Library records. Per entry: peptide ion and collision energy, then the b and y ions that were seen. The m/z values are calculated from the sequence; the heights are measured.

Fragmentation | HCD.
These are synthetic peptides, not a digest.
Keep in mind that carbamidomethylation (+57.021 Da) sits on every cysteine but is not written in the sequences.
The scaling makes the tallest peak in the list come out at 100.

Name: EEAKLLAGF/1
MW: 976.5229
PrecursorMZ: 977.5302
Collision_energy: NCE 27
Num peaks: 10
166.086 9 y(1)
294.145 5 y(3)
330.130 17 b(3)
458.225 29 b(4)
520.313 9 y(5)
571.309 94 b(5)
648.408 19 y(6)
684.393 83 b(6)
719.445 24 y(7)
755.430 100 b(7)

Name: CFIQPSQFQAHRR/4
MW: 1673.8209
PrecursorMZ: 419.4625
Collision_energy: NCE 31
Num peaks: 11
175.119 51 y(1)
270.162 4 y(4)²⁺
308.106 83 b(2)
334.191 16 y(5)²⁺
376.200 18 y(9)³⁺
407.725 54 y(6)²⁺
421.190 74 b(3)
471.754 78 y(7)²⁺
515.271 87 y(8)²⁺
549.249 16 b(4)
563.797 100 y(9)²⁺

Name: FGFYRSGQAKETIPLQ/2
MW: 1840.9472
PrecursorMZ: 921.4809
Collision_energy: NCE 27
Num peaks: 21
147.076 19 y(1)
260.160 6 y(2)
352.166 2 b(3)
357.213 100 y(3)
470.297 3 y(4)
571.791 3 b(10)²⁺
636.312 7 b(11)²⁺
671.330 6 b(5)
686.836 16 b(12)²⁺
743.378 38 b(13)²⁺
758.362 2 b(6)
791.904 11 b(14)²⁺
819.436 1 y(14)²⁺
847.947 5 y(15)²⁺
848.446 18 b(15)²⁺
943.442 6 b(8)
1014.479 11 b(9)
1142.574 8 b(10)
1271.617 7 b(11)
1372.664 5 b(12)
1485.749 86 b(13)

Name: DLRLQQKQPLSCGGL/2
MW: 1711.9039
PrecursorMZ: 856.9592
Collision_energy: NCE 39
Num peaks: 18
132.102 23 y(1)
189.123 13 y(2)
229.118 22 b(2)
246.145 11 y(3)
385.219 65 b(3)
406.175 40 y(4)
441.761 5 b(7)²⁺
493.208 18 y(5)
498.303 27 b(4)
505.791 31 b(8)²⁺
554.317 10 b(9)²⁺
626.362 59 b(5)
703.344 42 y(7)
754.421 76 b(6)
882.516 100 b(7)
1010.574 63 b(8)
1107.627 4 b(9)
1220.711 7 b(10)

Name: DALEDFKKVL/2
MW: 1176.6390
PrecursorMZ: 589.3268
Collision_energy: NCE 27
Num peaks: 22
132.102 18 y(1)
187.071 51 b(2)
231.170 31 y(2)
300.155 47 b(3)
359.265 18 y(3)
375.231 4 y(6)²⁺
429.198 13 b(4)
439.753 18 y(7)²⁺
474.245 5 b(8)²⁺
487.360 12 y(4)
496.295 97 y(8)²⁺
523.779 100 b(9)²⁺
531.813 41 y(9)²⁺
544.225 11 b(5)
634.429 21 y(5)
691.293 8 b(6)
749.456 40 y(6)
819.388 4 b(7)
878.498 54 y(7)
947.483 36 b(8)
991.582 14 y(8)
1046.552 9 b(9)

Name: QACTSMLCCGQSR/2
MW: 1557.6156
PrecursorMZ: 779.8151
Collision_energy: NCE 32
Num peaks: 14
175.119 13 y(1)
200.103 43 b(2)
262.151 17 y(2)
360.134 15 b(3)
390.210 6 y(3)
447.231 27 y(4)
607.262 33 y(5)
767.292 100 y(6)
880.376 88 y(7)
1011.417 56 y(8)
1098.449 73 y(9)
1199.497 49 y(10)
1359.527 57 y(11)
1430.564 6 y(12)

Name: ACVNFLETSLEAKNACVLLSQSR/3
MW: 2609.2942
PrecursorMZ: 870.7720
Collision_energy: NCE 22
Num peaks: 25
232.075 57 b(2)
331.143 29 b(3)
445.186 10 b(4)
477.242 19 y(4)
590.326 14 y(5)
592.255 24 b(5)
638.346 10 y(11)²⁺
673.864 10 y(12)²⁺
703.410 24 y(6)
705.339 10 b(6)
738.385 14 y(13)²⁺
789.385 5 b(14)²⁺
794.927 10 y(14)²⁺
802.478 10 y(7)
824.904 10 b(15)²⁺
834.381 10 b(7)
838.443 14 y(15)²⁺
888.967 33 y(16)²⁺
904.919 5 b(16)²⁺
953.489 52 y(17)²⁺
962.509 10 y(8)
1010.031 71 y(18)²⁺
1083.565 38 y(19)²⁺
1140.586 100 y(20)²⁺
1190.120 86 y(21)²⁺

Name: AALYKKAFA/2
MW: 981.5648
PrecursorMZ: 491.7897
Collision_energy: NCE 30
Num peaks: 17
143.081 39 b(2)
237.123 20 y(2)
256.166 28 b(3)
308.160 2 y(3)
364.211 17 y(6)²⁺
419.229 3 b(4)
420.753 100 y(7)²⁺
436.255 22 y(4)
447.266 10 b(8)²⁺
456.271 74 y(8)²⁺
547.324 2 b(5)
564.350 39 y(5)
675.419 6 b(6)
727.414 64 y(6)
746.456 11 b(7)
840.498 28 y(7)
911.535 4 y(8)

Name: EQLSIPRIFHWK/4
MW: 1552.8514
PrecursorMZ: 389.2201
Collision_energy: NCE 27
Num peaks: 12
147.113 4 y(1)
258.108 1 b(2)
309.163 2 y(4)²⁺
328.524 11 y(7)³⁺
333.192 10 y(2)
366.219 3 y(8)³⁺
443.756 1 y(6)²⁺
470.251 2 y(3)
492.282 100 y(7)²⁺
548.824 11 y(8)²⁺
592.340 40 y(9)²⁺
983.557 2 y(7)

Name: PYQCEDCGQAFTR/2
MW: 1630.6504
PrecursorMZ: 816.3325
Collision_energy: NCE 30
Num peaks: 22
175.119 13 y(1)
261.123 47 b(2)
276.167 17 y(2)
389.182 42 b(3)
423.235 23 y(3)
494.272 26 y(4)
549.213 8 b(4)
622.245 1 y(10)²⁺
622.331 8 y(5)
678.255 8 b(5)
679.352 32 y(6)
686.274 11 y(11)²⁺
767.806 5 y(12)²⁺
793.282 9 b(6)
839.383 55 y(7)
954.410 53 y(8)
1083.452 46 y(9)
1138.393 3 b(9)
1209.430 3 b(10)
1243.483 100 y(10)
1371.542 47 y(11)
1534.605 18 y(12)

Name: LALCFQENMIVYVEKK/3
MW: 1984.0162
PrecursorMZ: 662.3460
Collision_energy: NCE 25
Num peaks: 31
147.113 6 y(1)
185.128 57 b(2)
275.208 10 y(2)
298.213 13 b(3)
333.695 1 y(5)²⁺
383.229 4 y(6)²⁺
404.250 6 y(3)
439.771 4 y(7)²⁺
458.243 8 b(4)
503.319 7 y(4)
505.291 2 y(8)²⁺
562.313 3 y(9)²⁺
605.312 4 b(5)
626.834 5 y(10)²⁺
666.382 22 y(5)
690.863 12 y(11)²⁺
733.370 4 b(6)
764.397 68 y(12)²⁺
765.451 44 y(6)
844.413 100 y(13)²⁺
862.413 2 b(7)
878.535 14 y(7)
900.955 97 y(14)²⁺
936.473 35 y(15)²⁺
976.456 9 b(8)
1009.575 4 y(8)
1107.496 10 b(9)
1123.618 4 y(9)
1220.580 2 b(10)
1252.661 5 y(10)
1380.719 1 y(11)

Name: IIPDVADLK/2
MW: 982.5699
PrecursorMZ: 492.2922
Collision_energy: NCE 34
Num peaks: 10
147.113 17 y(1)
227.175 21 b(2)
260.197 48 y(2)
375.224 11 y(3)
379.208 43 y(7)²⁺
446.261 16 y(4)
545.329 30 y(5)
660.356 27 y(6)
757.409 100 y(7)
870.493 2 y(8)

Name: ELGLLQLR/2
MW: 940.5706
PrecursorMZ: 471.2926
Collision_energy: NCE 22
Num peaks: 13
175.119 20 y(1)
243.134 25 b(2)
288.203 60 y(2)
300.155 7 b(3)
321.719 7 y(5)²⁺
350.229 16 y(6)²⁺
406.771 5 y(7)²⁺
413.239 4 b(4)
416.262 78 y(3)
526.324 4 b(5)
529.346 100 y(4)
642.430 9 y(5)
699.451 72 y(6)